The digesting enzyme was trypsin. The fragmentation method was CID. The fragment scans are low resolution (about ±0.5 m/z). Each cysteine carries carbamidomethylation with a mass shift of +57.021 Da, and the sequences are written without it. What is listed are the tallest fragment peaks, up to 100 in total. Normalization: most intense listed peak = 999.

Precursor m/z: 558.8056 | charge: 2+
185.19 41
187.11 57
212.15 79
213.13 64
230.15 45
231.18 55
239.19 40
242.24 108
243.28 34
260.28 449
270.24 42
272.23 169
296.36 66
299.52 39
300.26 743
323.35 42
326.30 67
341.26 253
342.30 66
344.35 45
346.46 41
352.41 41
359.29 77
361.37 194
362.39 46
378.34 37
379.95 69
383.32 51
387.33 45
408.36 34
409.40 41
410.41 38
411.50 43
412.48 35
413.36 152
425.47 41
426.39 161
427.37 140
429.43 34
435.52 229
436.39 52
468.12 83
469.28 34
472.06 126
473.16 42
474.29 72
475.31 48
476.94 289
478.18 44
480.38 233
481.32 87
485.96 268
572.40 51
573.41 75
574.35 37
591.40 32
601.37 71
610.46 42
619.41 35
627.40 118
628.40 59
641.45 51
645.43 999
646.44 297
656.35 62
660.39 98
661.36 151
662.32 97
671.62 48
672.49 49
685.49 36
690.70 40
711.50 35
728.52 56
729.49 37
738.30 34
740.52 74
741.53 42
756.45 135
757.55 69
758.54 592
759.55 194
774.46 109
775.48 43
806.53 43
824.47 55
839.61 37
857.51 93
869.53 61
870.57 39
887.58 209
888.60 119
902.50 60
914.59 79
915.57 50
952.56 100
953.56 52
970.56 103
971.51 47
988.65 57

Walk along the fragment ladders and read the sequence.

Precursor m/z 558.8056, charge 2+, neutral mass 1115.597 Da.

The y-ion series, read from the C-terminus, with a start of 19.018 (water plus a proton):
y2 260.28: +241.26 = a gap, perhaps K/Q + L/I
y3 361.37: +101.09 = T
y5 645.43: +284.06 = a gap, perhaps F + H, or H + M(+15.99), or K/Q + R
y6 758.54: +113.11 = L/I
y7 887.58: +129.04 = E
y8 988.65: +101.07 = T
From the final y ion to the full peptide (MH+): 127.95 = a gap, perhaps K/Q, or A + G

b ladder from the N-terminus, baseline proton = 1.007:
b(n) 230.15: +229.14 = a gap, perhaps D + N, or K/Q + T
b(n) 359.29: +129.14 = E
b(n) 619.41: +260.12 = a gap, perhaps E + M, or F + L/I, or L/I + M(+15.99), or P + Y
b(n) 756.45: +137.04 = H
b(n) 857.51: +101.06 = T
b(n) 970.56: +113.05 = L/I
Remaining mass between the last b ion and MH+ - H2O: 128.03 = K/Q

Joining the ladders at b 619.41 and y 645.43: 147.23 = F

Together the steps give [127.95]TELFHTL(K/Q), with each open stretch written as its mass. Any L could be I.

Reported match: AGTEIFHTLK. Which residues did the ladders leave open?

Gap 127.95 -> AG (128.059)
Its calculated mass is 1115.598 Da, and the precursor gives 1115.597.

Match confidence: 0.99
Assigned peaks:
m/z 212.15: b3-H2O
m/z 230.15: b3
m/z 242.24: y2-H2O
m/z 260.28: y2
m/z 341.26: b4-H2O
m/z 359.29: b4
m/z 361.37: y3
m/z 362.39: y3 isotope
m/z 480.38: y4-H2O
m/z 485.96: b9 2+ or y8-H2O 2+
m/z 601.37: b6-H2O
m/z 619.41: b6
m/z 627.40: y5-H2O
m/z 645.43: y5
m/z 646.44: y5 isotope
m/z 740.52: y6-H2O
m/z 756.45: b7
m/z 757.55: b7 isotope
m/z 758.54: y6
m/z 759.55: y6 isotope
m/z 857.51: b8
m/z 869.53: y7-H2O
m/z 887.58: y7
m/z 888.60: y7 isotope
m/z 952.56: b9-H2O
m/z 953.56: b9-H2O isotope
m/z 970.56: b9
m/z 988.65: y8